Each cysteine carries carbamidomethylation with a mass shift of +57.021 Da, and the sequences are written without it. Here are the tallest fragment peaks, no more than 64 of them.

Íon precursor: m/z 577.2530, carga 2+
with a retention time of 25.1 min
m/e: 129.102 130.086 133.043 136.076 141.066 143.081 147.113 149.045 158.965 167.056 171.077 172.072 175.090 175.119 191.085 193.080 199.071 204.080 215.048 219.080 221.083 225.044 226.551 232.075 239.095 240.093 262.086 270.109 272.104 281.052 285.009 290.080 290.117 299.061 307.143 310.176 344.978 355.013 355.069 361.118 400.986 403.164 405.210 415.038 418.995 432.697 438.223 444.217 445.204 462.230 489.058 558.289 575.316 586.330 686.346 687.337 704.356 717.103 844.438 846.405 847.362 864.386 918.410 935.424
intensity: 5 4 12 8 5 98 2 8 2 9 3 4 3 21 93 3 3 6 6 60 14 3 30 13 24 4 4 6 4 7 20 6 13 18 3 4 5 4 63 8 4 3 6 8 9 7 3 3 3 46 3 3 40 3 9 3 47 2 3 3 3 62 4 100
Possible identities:
1. SMACELGTER - very strong
PTMs: only the fixed ones | Intensity explained: 58% | Backbone bonds with an ion: 7 of 9 | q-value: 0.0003
Identified fragments:
- 133.04: imm. C(cam)
- 175.12: y1
- 191.09: a2
- 204.08: internal AC-CO
- 219.08: b2
- 232.08: internal AC
- 262.09: internal CE-CO
- 272.10: b3-H2O
- 290.08: internal CE
- 290.12: b3
- 361.12: internal ACE
- 403.16: internal CEL
- 405.21: y3
- 432.70: y7++
- 444.22: y4-H2O
- 445.20: y4-NH3
- 462.23: y4
- 558.29: y5-NH3
- 575.32: y5
- 686.35: y6-H2O
- 687.34: y6-NH3
- 704.36: y6
- 847.36: y7-NH3
- 864.39: y7
- 935.42: y8

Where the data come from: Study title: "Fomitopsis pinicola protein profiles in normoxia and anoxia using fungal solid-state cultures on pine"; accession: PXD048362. The sample derives from Fomitopsis pinicola. enzyme=trypsin. Instrument: Orbitrap Exploris 480.